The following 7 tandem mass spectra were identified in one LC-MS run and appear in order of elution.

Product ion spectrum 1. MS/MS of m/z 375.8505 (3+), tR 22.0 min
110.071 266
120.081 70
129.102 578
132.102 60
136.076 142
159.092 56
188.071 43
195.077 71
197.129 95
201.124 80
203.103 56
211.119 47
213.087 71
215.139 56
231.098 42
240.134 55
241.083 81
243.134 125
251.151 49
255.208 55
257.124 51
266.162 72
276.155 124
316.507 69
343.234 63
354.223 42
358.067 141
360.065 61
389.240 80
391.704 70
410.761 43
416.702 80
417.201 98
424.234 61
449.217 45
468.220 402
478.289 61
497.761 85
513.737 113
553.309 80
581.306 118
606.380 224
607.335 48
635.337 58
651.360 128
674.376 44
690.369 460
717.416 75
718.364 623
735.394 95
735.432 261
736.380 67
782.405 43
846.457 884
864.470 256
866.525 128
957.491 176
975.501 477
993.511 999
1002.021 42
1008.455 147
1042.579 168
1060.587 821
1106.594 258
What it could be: {"VEDMQRKGY": "90%"}
Bonds covered: 4 of 8
Source protein: ATP-binding cassette sub-family D member 1 (ABCD1, P33897)
Fragment annotation:
651.36 y5
782.41 y6
391.70 y6(2+)
449.22 y7(2+)
513.74 y8(2+)
1008.46 y8-H2O
201.12 a2
136.08 imm. Y

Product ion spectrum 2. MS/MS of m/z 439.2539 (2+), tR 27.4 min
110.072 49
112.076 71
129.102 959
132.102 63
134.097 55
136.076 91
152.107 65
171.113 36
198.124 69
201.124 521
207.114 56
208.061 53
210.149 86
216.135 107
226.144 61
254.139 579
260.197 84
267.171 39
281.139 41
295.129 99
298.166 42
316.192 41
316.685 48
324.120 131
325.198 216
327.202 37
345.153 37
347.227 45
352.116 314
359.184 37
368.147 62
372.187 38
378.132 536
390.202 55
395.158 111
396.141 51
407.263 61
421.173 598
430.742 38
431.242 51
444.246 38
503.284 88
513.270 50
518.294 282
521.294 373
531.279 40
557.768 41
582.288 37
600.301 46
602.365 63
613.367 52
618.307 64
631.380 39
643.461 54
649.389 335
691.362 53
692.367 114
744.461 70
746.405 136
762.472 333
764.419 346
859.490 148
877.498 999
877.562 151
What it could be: {"DLKSSSKL": "99%"}
Bonds covered: 7 of 7
Source protein: Rho guanine nucleotide exchange factor 18 (ARHGEF18, Q6ZSZ5)
Fragment annotation:
132.10 y1
260.20 y2
347.23 y3
521.29 y5
649.39 y6
325.20 y6(2+)
762.47 y7
444.25 b4
531.28 b5
618.31 b6
746.41 b7
503.28 y5-H2O
631.38 y6-H2O
316.19 y6-H2O(2+)
316.69 y6-NH3(2+)
744.46 y7-H2O
513.27 b5-H2O
600.30 b6-H2O
201.12 a2
430.74 precursor-NH3(2+)
877.50 precursor
390.20 int KSSS

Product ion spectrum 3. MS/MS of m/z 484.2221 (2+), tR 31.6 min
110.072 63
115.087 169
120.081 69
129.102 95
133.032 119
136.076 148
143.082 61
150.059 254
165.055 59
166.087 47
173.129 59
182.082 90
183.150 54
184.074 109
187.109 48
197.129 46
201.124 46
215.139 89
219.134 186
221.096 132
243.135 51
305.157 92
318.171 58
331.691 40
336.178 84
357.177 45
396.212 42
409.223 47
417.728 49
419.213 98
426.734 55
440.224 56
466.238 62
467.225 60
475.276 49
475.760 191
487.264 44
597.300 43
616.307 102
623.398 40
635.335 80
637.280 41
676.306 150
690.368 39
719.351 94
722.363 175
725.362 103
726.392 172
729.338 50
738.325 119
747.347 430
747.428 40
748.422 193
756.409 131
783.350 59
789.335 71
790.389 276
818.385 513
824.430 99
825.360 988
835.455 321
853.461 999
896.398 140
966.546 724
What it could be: {"AASTREMAM": "99%"}
Bonds covered: 8 of 8
Source protein: Inositol monophosphatase 2 (IMPA2, O14732)
Fragment annotation:
150.06 y1
221.10 y2
637.28 y5
738.33 y6
825.36 y7
896.40 y8
143.08 b2
487.26 b5
616.31 b6
747.35 b7
818.39 b8
729.34 b7-H2O
115.09 a2
719.35 a7
790.39 a8

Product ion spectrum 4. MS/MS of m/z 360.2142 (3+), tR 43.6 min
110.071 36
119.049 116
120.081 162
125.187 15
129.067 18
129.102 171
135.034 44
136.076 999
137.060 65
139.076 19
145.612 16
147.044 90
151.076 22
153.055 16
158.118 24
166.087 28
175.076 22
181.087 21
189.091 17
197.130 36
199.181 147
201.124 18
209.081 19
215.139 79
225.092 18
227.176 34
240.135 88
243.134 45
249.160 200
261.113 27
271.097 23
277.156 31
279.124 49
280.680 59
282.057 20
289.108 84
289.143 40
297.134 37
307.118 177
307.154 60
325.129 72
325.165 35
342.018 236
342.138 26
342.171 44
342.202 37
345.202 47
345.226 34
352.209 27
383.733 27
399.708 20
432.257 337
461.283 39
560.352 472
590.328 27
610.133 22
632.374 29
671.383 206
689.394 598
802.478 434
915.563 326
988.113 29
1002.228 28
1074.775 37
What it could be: {"YLLEKSRAV": "99%"}
Bonds covered: 6 of 8
Source protein: Myosin-10 (MYH10, P35580)
Fragment annotation:
345.23 y3
432.26 y4
560.35 y5
280.68 y5(2+)
689.39 y6
345.20 y6(2+)
802.48 y7
915.56 y8
277.16 b2
671.38 y6-H2O
249.16 a2
199.18 int LL-CO
215.14 int LE-CO
227.18 int LL
243.13 int LE
136.08 imm. Y

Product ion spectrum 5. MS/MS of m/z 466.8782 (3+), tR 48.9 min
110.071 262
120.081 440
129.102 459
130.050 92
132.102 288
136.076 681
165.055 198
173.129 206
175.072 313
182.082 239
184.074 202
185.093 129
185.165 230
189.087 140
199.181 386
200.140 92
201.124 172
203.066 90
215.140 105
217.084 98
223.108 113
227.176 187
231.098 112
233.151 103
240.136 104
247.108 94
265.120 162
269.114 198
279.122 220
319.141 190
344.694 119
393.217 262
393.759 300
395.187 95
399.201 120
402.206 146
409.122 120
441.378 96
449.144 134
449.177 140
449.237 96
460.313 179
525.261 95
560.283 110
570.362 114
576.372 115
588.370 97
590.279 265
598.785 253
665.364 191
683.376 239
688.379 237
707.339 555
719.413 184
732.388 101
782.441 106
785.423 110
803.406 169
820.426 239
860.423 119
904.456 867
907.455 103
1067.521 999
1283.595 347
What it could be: {"DSEYTDKLQHY": "99%"}
Bonds covered: 9 of 10
Source protein: Ephrin type-B receptor 2 (EPHB2, P29323)
Fragment annotation:
182.08 y1
319.14 y2
560.28 y4
688.38 y5
344.69 y5(2+)
803.41 y6
402.21 y6(2+)
904.46 y7
1067.52 y8
598.79 y9(2+)
1283.60 y10
203.07 b2
525.26 y8-H2O(2+)
175.07 a2
110.07 imm. H
136.08 imm. Y

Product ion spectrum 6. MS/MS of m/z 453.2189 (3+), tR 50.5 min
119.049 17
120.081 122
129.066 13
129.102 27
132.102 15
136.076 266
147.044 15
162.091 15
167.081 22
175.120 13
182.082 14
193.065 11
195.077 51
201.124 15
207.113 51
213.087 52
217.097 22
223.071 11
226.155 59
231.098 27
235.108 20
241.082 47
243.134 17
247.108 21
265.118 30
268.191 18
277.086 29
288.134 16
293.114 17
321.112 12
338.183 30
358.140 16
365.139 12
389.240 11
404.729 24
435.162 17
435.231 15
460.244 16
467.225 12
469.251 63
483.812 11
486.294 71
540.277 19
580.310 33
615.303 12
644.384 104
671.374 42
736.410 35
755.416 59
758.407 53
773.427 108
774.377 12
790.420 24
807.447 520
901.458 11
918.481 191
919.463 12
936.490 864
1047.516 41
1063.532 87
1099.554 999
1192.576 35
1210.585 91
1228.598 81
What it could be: {"EEYEARLERY": "99%"}
Bonds covered: 9 of 9
Source protein: Tyrosine-protein kinase BAZ1B (BAZ1B, Q9UIG0)
Fragment annotation:
182.08 y1
338.18 y2
467.23 y3
580.31 y4
736.41 y5
807.45 y6
936.49 y7
1099.55 y8
1228.60 y9
790.42 y6-NH3
918.48 y7-H2O
919.46 y7-NH3
1210.59 y9-H2O
241.08 b2-H2O
231.10 a2
243.13 int LE
265.12 int EY-CO
293.11 int EY
136.08 imm. Y

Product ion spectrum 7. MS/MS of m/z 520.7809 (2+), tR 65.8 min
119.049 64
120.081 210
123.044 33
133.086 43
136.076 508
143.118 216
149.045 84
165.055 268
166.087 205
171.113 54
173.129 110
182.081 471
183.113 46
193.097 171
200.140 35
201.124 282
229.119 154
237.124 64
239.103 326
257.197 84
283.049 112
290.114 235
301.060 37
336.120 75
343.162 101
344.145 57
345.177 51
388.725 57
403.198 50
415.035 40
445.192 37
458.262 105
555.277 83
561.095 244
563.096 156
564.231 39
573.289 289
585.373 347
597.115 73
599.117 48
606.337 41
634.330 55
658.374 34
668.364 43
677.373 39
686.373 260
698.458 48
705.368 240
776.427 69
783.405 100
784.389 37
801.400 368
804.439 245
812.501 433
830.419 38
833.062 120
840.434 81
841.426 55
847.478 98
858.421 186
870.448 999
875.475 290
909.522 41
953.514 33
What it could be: {"AVSYRQVAF": "99%"}
Bonds covered: 4 of 8
Source protein: Phosphatidylinositol-binding clathrin assembly protein (PICALM, Q13492)
Fragment annotation:
166.09 y1
237.12 y2
870.45 y7
171.11 b2
705.37 b6
804.44 b7
875.48 b8
403.20 b4-H2O
143.12 a2
677.37 a6
847.48 a8
120.08 imm. F
136.08 imm. Y
Probable co-eluting peptide: KTDLDLDGY (2+, m/z 520.25): y1 182.08, y2 239.10, b3 345.18, b4 458.26, b5 573.29, b6 686.37, b7 801.40, b8 858.42

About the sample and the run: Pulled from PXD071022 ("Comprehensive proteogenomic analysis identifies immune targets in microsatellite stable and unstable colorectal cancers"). Organism of origin: Homo sapiens. Sample details: material: primary tumor tissue (colon); clinical group: colorectal signet ring cell carcinoma; extract: HLA class I peptides (W6/32 immunoprecipitation). No protease digestion was performed before the peptides were measured. Note that the instrument was Orbitrap Ascend.